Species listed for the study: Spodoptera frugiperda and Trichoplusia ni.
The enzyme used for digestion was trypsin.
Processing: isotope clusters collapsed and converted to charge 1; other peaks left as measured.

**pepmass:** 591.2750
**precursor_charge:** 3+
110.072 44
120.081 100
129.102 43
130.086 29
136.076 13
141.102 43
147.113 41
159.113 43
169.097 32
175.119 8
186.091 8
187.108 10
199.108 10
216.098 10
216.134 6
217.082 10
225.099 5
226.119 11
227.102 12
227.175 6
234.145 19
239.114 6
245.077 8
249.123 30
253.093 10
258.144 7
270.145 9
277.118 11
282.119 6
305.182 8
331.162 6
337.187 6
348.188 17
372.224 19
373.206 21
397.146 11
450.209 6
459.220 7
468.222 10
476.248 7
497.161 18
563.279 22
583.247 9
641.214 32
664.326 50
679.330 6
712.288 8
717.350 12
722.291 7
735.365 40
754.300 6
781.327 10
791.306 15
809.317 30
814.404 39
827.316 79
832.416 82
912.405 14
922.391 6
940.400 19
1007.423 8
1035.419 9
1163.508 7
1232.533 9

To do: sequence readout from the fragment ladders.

A precursor at m/z 591.2750 with charge 3+ means a neutral mass of 1770.803 Da.

y-ion series, C-terminus onward, starting at 19.018 (water plus a proton):
y1 147.113: +128.095 = K
y2 234.145: +87.032 = S
y3 348.188: +114.043 = N
y4 476.248: +128.060 = Q
y5 563.279: +87.031 = S
y6 664.326: +101.047 = T
y7 735.365: +71.039 = A
y8 832.416: +97.051 = P
The last y ion falls 939.39 short of MH+, which corresponds to a stretch of undetermined residues

The b series goes from the N-terminus, and its starting value is a proton (1.007):
b2 187.108: +186.101 = a gap that may be S + V (this step gives no order)
b4 331.162: +144.054 = a gap that may be G + S (this step gives no order)
b5 468.222: +137.060 = H
b6 583.247: +115.025 = D
b7 712.288: +129.041 = E
b8 827.316: +115.028 = D
b9 940.400: +113.084 = L/I

Sequence with mass gaps: {186.101}{144.054}HDEDLPATSQNSK. Any L could be I.

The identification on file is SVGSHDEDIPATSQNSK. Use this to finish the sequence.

- SV: calculated 186.100, observed 186.101
- GS: calculated 144.053, observed 144.054
Its calculated mass is 1770.802 Da, and the precursor gives 1770.803.

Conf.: 99%
Fragment assignments: 147.11 [y1] | 234.15 [y2] | 348.19 [y3] | 476.25 [y4] | 563.28 [y5] | 664.33 [y6] | 735.37 [y7] | 832.42 [y8] | 187.11 [b2] | 331.16 [b4] | 468.22 [b5] | 583.25 [b6] | 712.29 [b7] | 827.32 [b8] | 940.40 [b9] | 129.10 [y1-H2O] | 130.09 [y1-NH3] | 459.22 [y4-NH3] | 717.35 [y7-H2O] | 814.40 [y8-H2O] | 169.10 [b2-H2O] | 226.12 [b3-H2O] | 450.21 [b5-H2O] | 922.39 [b9-H2O] | 159.11 [a2] | 216.13 [a3] | 912.41 [a9] | 216.10 [int. SQ] | 217.08 [int. DE-CO] | 225.10 [int. SH] | 245.08 [int. DE] | 253.09 [int. HD] | 270.15 [int. PAT] | 282.12 [int. GSH] | 397.15 [int. GSHD] | 497.16 [int. HDED] | 110.07 [imm. H]